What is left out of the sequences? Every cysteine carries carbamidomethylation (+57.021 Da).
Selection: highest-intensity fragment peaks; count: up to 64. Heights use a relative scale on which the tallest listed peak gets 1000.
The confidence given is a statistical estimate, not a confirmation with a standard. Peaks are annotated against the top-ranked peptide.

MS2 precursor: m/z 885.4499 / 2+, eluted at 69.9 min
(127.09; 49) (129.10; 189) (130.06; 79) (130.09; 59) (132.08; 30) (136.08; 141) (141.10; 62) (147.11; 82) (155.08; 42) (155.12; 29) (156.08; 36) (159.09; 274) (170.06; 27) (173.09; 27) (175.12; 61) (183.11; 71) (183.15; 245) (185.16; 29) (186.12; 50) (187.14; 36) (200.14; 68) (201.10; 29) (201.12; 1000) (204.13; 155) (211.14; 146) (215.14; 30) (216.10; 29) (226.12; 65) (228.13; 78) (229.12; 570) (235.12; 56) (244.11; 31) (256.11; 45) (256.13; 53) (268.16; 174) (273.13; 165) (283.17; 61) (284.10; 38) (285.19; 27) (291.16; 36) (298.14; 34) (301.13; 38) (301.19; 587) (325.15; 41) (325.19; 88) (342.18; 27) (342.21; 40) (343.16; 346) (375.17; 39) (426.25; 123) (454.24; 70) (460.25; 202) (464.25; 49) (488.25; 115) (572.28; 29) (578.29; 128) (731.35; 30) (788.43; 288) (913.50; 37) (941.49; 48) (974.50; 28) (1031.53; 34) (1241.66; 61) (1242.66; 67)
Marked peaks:
127.09	int(PG-CO)
129.10	y1-H2O
130.09	y1-NH3
136.08	Y immonium
147.11	y1
155.08	int(PG)
159.09	W immonium
183.15	int(PL-CO)
186.12	y2-H2O
200.14	int(IN-CO)
201.12	a2
204.13	y2
211.14	int(PL)
228.13	int(IN)
229.12	b2
244.11	int(GW)
268.16	int(PLG)
273.13	int(NW-CO)
283.17	y3-H2O
301.13	int(NW)
301.19	y3
325.15	b3-H2O
325.19	int(PIGG)
343.16	b3
375.17	int(GGYP)
454.24	int(WPLG)
464.25	y4
488.25	int(PIGGY)
578.29	y6
788.43	y8
974.50	y9
1031.53	y10
1241.66	y12
1242.66	y12 13C
Peptide matches:
* DINWPLGWPIGGYPGK [confident]
Modified residues: none
Chemical formula: C86H120N20O21
Intensity explained: 79%
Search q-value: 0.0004
Observed mass: 1768.885 Da
Order not fixed by the main ion series: D1-I2, P5-L6, P9-I10

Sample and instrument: Proteolysis: trypsin. Fragment ions were generated by HCD.